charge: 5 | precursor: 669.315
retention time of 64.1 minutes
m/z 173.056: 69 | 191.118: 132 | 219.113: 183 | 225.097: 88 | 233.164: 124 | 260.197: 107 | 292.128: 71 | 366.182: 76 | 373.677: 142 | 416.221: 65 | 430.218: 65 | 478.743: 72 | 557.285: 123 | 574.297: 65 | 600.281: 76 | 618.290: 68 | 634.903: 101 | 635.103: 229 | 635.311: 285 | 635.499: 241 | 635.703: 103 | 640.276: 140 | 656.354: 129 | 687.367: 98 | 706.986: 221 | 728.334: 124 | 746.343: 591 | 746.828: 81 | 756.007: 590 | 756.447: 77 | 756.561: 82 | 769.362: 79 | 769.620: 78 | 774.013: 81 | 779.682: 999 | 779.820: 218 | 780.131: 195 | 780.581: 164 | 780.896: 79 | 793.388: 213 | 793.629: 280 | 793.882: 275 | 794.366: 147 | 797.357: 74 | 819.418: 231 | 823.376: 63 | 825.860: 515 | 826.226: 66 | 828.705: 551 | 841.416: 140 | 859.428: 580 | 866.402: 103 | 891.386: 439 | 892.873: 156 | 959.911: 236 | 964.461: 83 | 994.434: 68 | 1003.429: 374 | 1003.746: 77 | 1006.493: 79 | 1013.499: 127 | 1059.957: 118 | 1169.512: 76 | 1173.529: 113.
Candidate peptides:
* DGPGKYQLFAFISHMGTSTMC[Carbamidomethyl]GHYVC[Carbamidomethyl]HIK (very high, 99%)
Backbone bonds with an ion: 20 of 28; Measured neutral mass: 3341.539 Da; Residues whose order the peaks leave open: D1-G2, P3-Y6, S18-M20, C26-H27, I28-K29
Explained peaks: 173.056 b2, 219.113 b5-H2O++, 225.097 internal-SH, 260.197 y2, 292.128 internal-YQ, 366.182 internal-FAF, 373.677 b7++, 430.218 b8++, 478.743 y7++, 557.285 y4, 574.297 internal-PGKYQ, 600.281 b6-H2O, 618.290 b6, 634.903 y27^5, 635.103 y27^5 13C, 640.276 y16+++, 656.354 y5, 706.986 y18+++, 728.334 b7-H2O, 746.343 b7, 746.828 y12++, 756.007 y19+++, 779.682 y20+++, 797.357 y13++, 819.418 y6, 825.860 y14++, 828.705 y21+++, 841.416 b8-H2O, 859.428 b8, 866.402 y22+++, 891.386 y15++, 959.911 y16++, 994.434 y17-H2O++, 1003.429 y17++, 1006.493 b9, 1013.499 y8, 1059.957 y18++, 1173.529 y9

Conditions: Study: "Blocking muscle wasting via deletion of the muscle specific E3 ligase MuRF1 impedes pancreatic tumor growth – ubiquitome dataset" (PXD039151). Sample: Mus musculus. The study asks whether the muscle-specific E3 ubiquitin ligase MuRF1 is required for muscle wasting caused by pancreatic cancer. Wild-type and MuRF1 knockout mice received orthotopic KPC pancreatic tumor cells or saline (sham), and tibialis anterior muscles were collected over tumor progression. This dataset covers the ubiquitinome, measured on pooled muscle samples per group. Sample conditions: material: tibialis anterior muscle (pooled); extract: diGly (K-ε-GG) ubiquitin remnant peptide enrichment. The proteins were cleaved with trypsin. Measured on Orbitrap Fusion Lumos (HCD).